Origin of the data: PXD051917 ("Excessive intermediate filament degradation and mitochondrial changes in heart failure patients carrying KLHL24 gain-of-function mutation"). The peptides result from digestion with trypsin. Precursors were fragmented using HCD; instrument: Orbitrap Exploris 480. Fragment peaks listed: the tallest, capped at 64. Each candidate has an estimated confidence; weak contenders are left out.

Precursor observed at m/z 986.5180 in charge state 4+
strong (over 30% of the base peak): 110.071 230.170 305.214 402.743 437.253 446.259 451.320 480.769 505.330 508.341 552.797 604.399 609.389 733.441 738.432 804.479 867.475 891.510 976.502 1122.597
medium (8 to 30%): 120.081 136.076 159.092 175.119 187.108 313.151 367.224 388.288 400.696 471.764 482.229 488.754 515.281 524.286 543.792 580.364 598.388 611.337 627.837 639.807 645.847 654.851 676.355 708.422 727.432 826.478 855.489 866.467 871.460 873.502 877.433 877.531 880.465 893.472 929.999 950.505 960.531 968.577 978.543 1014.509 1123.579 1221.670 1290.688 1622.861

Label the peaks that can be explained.
y1 +K[TMTpro]: 451.320
y2 +G: 508.341
y3 +T: 609.389
y4 +E: 738.432
y5 +E: 867.475
y6 +M[Oxidation]: 1014.509
b2 +[TMTpro]-SL: 505.330
b3 +V: 604.399
b4 +E: 733.441
b5 +A: 804.479
b6 +S: 891.510
b7 +S: 978.543
b9 +SG: 1122.597
b10 +V: 1221.670
y6-CH4SO: 950.505
b6-H2O: 873.502
b7-H2O: 960.531
b11-H2O: 1290.688
tag ion: 305.214

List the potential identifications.
[TMTpro]-SLVEASSSGVSVLSLC[Carbamidomethyl]EK[TMTpro]GDAMIM[Oxidation]EETGK[TMTpro] (very likely)